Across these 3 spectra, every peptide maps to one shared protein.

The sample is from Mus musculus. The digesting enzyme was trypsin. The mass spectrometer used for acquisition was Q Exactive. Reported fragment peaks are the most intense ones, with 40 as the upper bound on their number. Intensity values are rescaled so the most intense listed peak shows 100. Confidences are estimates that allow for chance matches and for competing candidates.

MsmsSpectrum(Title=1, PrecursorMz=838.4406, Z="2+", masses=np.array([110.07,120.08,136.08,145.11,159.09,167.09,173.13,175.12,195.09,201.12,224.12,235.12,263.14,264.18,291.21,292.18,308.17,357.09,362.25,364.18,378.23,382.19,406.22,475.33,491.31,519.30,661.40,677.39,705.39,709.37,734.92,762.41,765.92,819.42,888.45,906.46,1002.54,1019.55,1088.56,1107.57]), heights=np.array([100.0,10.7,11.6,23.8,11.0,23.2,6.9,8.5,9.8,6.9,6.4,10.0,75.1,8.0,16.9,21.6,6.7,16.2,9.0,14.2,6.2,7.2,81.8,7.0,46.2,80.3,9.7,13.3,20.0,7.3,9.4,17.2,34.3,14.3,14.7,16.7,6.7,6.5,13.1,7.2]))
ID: (itraq4)-FNIWGGSLSLGHPF - confident
Peak annotations: 110.07 immonium H; 120.08 immonium F; 145.11 whole tag; 159.09 immonium W; 167.09 GH-CO internal; 173.13 SL-CO internal; 195.09 GH internal; 201.12 SL internal; 235.12 HP internal; 263.14 y2; 264.18 a1; 292.18 b1; 308.17 LGH internal; 378.23 a2; 382.19 y3-H2O; 406.22 b2; 491.31 a3; 519.30 b3; 677.39 a4; 705.39 b4; 762.41 b5; 819.42 b6; 888.45 b7-H2O; 906.46 b7; 1019.55 b8; 1088.56 b9-H2O

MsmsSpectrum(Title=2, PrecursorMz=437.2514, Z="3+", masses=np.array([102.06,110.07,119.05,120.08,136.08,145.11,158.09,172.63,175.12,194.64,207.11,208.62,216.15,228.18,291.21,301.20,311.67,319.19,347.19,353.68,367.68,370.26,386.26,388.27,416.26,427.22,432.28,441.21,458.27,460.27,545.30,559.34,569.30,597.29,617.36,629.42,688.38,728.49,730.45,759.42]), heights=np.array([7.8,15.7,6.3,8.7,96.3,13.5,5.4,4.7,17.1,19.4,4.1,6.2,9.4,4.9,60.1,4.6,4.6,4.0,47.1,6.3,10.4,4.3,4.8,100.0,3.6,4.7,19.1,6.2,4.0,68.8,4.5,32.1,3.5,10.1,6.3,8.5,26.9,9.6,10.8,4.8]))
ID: (itraq4)-AMIVEAYPK(itraq4) - confident
Peak annotations: 102.06 immonium E; 136.08 immonium Y; 145.11 whole tag; 194.64 y2++; 216.15 b1; 291.21 y1; 319.19 a2; 347.19 b2; 370.26 y2-H2O; 388.27 y2; 432.28 a3; 460.27 b3; 559.34 b4; 688.38 b5; 759.42 b6

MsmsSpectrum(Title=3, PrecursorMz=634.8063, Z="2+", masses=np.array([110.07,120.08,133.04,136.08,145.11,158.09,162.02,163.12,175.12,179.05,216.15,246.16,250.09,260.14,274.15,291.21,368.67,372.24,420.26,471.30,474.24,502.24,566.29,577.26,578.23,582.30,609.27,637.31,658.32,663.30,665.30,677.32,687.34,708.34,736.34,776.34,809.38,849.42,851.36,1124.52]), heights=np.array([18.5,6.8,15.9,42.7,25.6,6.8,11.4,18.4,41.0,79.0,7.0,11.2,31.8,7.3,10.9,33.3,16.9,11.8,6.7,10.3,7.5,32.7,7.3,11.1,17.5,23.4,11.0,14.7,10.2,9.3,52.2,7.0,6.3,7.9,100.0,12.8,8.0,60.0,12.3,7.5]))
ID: (itraq4)-DGGQYALVAAC(cam) - confident
Peak annotations: 133.04 immonium C(cam); 136.08 immonium Y; 145.11 whole tag; 179.05 y1; 250.09 y2; 260.14 b1; 474.24 a4; 502.24 b4; 637.31 a5; 665.30 b5; 708.34 a6; 736.34 b6; 849.42 b7

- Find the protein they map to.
  Trifunctional enzyme subunit beta, mitochondrial (Hadhb, Q99JY0).

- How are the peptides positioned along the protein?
  FNIWGGSLSLGHPF (418-431), DGGQYALVAAC (449-459), AMIVEAYPK (467-475).

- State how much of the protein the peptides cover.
  The covered part amounts to 34 of 475 residues (7%).